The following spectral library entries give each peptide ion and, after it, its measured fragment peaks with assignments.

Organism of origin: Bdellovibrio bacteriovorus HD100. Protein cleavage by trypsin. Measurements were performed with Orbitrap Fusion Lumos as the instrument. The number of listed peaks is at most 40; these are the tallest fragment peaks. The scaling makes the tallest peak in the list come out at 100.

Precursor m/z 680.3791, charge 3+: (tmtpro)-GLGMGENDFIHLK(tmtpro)
(110.071,38) [imm H],(120.080,22) [imm F],(223.155,10) [int(IH-CO)],(226.816,74),(226.832,27),(230.170,15),(251.150,15) [int(IH)],(305.214,12) [whole tag],
(351.234,60) [y3++],(362.236,10) [b1],(401.248,15),(401.756,15),(416.141,10) [int(GEND)],(429.753,13),(451.319,100) [y1],(452.282,11),
(475.318,22) [b2],(532.339,25) [b3],(539.760,31),(564.403,94) [y2],(565.362,19),(616.397,12),(663.380,36) [b4],(671.383,12),
(701.462,72) [y3],(720.404,28) [b5],(738.369,14) [b11++],(814.544,16) [y4],(849.445,28) [b6],(941.502,31),(947.547,9),(963.485,9) [b7],
(1078.513,79) [b8],(1197.595,12),(1202.655,11),(1204.659,10),(1225.579,46) [b9],(1338.664,25) [b10],(1724.876,9),(1728.876,9)
Reliability: 0.99